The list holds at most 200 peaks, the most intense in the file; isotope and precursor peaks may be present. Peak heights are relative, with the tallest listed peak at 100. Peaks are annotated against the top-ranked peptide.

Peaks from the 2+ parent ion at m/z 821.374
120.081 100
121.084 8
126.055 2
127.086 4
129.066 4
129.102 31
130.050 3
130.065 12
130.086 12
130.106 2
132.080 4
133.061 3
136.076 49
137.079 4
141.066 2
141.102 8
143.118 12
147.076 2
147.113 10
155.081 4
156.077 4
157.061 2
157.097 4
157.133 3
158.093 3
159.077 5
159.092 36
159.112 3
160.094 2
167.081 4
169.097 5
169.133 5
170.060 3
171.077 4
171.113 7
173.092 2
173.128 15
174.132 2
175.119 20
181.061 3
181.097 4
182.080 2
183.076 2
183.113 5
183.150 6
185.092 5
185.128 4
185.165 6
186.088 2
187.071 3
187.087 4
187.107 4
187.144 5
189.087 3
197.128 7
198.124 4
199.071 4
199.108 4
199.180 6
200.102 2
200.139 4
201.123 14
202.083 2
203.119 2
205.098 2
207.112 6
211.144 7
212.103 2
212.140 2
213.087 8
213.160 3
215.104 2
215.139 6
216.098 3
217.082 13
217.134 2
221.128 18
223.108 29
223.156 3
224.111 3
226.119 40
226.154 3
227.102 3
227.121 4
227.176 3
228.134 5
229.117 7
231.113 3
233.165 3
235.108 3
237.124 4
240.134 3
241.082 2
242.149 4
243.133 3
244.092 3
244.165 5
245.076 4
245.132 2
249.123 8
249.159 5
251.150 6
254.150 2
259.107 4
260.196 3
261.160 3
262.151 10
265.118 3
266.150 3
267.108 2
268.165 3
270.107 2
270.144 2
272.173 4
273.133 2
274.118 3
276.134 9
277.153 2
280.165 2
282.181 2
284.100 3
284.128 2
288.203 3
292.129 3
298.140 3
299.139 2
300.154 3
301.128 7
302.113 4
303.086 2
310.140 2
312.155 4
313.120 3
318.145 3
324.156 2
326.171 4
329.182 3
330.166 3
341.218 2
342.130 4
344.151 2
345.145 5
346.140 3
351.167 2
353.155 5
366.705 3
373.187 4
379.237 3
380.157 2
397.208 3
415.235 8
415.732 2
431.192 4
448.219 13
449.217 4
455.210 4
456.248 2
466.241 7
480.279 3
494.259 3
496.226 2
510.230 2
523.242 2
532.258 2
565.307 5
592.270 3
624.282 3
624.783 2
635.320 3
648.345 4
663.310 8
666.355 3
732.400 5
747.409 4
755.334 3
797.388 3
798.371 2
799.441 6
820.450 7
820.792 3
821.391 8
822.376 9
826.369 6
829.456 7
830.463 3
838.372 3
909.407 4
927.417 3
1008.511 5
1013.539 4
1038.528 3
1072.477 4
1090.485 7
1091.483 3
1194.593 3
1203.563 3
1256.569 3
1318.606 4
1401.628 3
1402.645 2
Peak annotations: y2 +FG (223.108); y3 +T (324.156); b2 +AP (169.097); b3 +D (284.128); b6 +ELH (663.310); b7 +Y (826.369); b8 +T (927.417); b9 +Y (1090.485); b10 +L (1203.563); b11 +D (1318.606); y2-H2O (205.098); y7-H2O (798.371); b8-H2O (909.407); b8-H2O 2+ (455.210); b9-H2O (1072.477); b12-H2O (1401.628); a2 (141.102); int(LDT-H2O) (312.155); int(LDT) (330.166); int(PDE) (342.130); int(PDELH) (592.270); int(PDELHY) (755.334); immonium F (120.081); immonium Y (136.076); immonium F isotope (121.084); immonium Y isotope (137.079); y2 isotope (224.111); b9 isotope (1091.483)
Potential peptides: {"APDELHYTYLDTFG": "favoured, 80%"}

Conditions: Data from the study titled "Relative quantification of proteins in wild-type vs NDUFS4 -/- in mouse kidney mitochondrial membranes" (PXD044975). The sample was sourced from Mus musculus. The proteins were cleaved with trypsin. Instrument = Q Exactive HF; fragmentation = HCD.